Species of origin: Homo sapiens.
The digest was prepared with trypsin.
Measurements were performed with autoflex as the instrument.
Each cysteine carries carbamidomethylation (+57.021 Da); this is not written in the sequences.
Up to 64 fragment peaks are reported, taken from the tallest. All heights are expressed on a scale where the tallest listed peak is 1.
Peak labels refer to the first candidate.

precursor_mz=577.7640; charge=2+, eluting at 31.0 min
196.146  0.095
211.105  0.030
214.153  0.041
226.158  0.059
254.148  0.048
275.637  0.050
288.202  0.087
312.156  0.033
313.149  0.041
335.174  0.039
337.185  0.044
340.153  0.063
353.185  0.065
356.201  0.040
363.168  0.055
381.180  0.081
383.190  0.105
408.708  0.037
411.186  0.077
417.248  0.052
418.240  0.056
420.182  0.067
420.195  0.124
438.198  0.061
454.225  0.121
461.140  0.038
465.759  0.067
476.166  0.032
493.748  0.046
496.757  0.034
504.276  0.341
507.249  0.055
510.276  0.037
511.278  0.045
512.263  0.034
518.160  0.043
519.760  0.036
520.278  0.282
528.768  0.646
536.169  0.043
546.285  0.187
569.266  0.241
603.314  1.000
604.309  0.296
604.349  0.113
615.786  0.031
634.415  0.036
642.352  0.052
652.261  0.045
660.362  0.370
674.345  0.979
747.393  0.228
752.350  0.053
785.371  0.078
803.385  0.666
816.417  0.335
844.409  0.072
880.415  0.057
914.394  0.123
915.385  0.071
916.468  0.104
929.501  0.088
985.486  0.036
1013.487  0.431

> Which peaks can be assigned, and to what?
288.202 (y2) | 417.248 (y3) | 546.285 (y4) | 674.345 (y6) | 803.385 (y7) | 916.468 (y8) | 785.371 (y7-H2O) | 985.486 (y9-H3PO4) | 254.148 (b3-H3PO4) | 383.190 (b4-H3PO4) | 454.225 (b5-H3PO4) | 528.768 (p-H3PO4++)

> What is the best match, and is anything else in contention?
AS(ph)LEAGEELR
Match confidence: highly likely

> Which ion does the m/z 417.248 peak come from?
What appears at m/z 417.248 is y3, namely the last 3 residues (ELR), charge 1+.